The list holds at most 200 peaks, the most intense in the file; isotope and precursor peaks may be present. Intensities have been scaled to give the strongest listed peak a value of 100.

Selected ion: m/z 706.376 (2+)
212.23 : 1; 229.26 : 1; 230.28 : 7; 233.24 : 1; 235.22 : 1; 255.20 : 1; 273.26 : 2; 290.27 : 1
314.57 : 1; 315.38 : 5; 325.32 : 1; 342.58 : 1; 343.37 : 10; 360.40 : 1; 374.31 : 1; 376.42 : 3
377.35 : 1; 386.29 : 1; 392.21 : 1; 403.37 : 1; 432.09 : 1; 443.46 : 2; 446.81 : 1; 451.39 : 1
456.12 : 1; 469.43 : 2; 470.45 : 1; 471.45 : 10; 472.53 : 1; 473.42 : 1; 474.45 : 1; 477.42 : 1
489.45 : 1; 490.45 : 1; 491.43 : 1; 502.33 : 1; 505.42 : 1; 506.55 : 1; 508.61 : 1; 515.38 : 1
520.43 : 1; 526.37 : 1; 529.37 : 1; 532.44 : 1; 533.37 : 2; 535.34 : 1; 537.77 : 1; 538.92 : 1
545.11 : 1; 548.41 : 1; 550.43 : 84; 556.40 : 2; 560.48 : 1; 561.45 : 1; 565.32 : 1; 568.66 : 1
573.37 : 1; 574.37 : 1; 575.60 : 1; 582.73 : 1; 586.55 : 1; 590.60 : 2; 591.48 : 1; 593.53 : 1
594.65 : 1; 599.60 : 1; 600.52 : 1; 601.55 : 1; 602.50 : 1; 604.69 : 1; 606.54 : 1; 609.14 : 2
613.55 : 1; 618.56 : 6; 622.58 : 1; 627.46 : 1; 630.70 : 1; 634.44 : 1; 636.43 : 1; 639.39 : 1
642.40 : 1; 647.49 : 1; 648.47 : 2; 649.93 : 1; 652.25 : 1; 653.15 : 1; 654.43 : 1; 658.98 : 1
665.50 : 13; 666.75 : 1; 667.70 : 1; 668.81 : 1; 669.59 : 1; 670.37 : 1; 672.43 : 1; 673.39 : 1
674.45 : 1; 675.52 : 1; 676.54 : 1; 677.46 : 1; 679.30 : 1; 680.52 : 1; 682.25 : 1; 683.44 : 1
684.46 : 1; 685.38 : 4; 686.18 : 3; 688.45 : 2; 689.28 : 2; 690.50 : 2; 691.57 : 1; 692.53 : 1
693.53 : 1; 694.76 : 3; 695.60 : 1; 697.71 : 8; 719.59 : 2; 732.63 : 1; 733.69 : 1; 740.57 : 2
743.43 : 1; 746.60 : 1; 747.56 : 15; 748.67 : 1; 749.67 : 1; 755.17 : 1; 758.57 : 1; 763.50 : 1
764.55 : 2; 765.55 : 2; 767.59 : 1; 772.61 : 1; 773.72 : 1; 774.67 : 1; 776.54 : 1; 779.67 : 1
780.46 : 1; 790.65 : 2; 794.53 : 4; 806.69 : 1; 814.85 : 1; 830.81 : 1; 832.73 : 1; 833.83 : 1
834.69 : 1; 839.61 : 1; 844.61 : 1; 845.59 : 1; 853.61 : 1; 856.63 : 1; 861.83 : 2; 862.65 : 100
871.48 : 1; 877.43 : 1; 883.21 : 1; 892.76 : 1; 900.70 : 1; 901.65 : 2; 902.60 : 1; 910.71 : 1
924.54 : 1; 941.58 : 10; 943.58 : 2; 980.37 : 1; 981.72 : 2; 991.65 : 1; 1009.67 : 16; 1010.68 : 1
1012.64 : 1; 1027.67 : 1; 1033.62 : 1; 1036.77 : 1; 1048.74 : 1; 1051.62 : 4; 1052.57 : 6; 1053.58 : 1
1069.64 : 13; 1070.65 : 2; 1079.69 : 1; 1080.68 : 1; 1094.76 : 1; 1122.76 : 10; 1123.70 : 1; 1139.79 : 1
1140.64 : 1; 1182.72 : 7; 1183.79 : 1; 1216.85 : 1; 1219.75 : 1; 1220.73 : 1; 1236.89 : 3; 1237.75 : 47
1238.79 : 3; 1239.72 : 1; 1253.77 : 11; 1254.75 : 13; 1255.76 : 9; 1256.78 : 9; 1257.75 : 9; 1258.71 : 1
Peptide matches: {"(+229.16)-LQFEDFIDR": "secure"}
PTMs: a TMT 6/10/11-plex tag on the N-terminus; Chemical formula: C62[13C]4H99N14[15N]O19; Monoisotopic mass: 1410.7346 Da; Protein: TIMELESS-interacting protein (TIPIN, Q9BVW5); Precursor neutral mass: 1410.737 Da; Order not shown by the fragments: none
Matched peaks: 273.26 y(2)-NH3, 315.38 a(1), 343.37 b(1), 471.45 b(2), 472.53 b(2) isotope, 533.37 y(4)-NH3, 550.43 y(4), 590.60 a(3), 618.56 b(3), 665.50 y(5), 697.71 precursor-H2O 2+, 719.59 a(4), 747.56 b(4), 748.67 b(4) isotope, 794.53 y(6), 862.65 b(5), 941.58 y(7), 981.72 a(6), 1009.67 b(6), 1010.68 b(6) isotope, 1051.62 y(8)-H2O, 1052.57 y(8)-NH3, 1053.58 y(8)-NH3 isotope, 1069.64 y(8), 1070.65 y(8) isotope, 1122.76 b(7), 1123.70 b(7) isotope, 1237.75 b(8), 1238.79 b(8) isotope

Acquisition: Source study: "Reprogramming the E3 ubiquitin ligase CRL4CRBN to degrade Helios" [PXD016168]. Sample species: Homo sapiens. The sample: run type: fraction series; strain: Jurkat; material: cells; health: T-cell acute lymphoblastic leukemia cell line; time: 4 hours; tmt channels: vehicle (DMSO) x3, ALV1 1 µM, ALV2 1 µM; fraction: 18. Enzymatic digestion was performed using trypsin. Tandem mass spectra were obtained on Orbitrap Fusion Lumos by means of CID fragmentation. Low-resolution MS/MS; allow 0.5 m/z on fragment masses.